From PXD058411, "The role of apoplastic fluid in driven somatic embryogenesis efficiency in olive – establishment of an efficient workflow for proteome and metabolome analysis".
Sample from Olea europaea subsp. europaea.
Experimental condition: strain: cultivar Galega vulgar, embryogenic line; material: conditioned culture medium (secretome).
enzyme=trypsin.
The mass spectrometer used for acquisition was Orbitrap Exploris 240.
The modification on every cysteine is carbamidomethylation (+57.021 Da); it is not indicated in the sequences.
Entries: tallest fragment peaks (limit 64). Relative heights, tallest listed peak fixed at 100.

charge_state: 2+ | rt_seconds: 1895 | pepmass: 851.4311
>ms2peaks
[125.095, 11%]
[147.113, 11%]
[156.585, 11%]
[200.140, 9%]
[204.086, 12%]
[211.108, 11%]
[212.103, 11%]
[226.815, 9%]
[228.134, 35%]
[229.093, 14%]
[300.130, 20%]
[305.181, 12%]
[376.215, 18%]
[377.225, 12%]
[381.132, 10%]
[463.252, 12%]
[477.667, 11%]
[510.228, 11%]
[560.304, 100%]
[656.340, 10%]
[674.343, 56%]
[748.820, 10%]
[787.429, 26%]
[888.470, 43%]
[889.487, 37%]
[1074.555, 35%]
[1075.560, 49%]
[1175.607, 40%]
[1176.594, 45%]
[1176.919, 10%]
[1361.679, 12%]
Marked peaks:
y6 560.304
y7 674.343
y9 888.470
y11 1175.607
b2 228.134
y10 1074.555
y8 787.429
NGQ internal 300.130
y4 376.215
NN internal 229.093
y5 463.252
y3 305.181
b2-NH3 211.108
b5-NH3 510.228
y1 147.113
NP internal 212.103
y7-H2O 656.340
a2 200.140
Top hit: LNNGQTWTINPSAGTK
Probability: 99%
Modified residues: none
Elemental formula: C73H116N22O25
Calculated mass: 1700.8482 Da
Bonds covered: 11 of 15
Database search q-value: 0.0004
Observed mass: 1700.848 Da
Residues whose order the peaks leave open: L1-N2, N3-Q5, G14-T15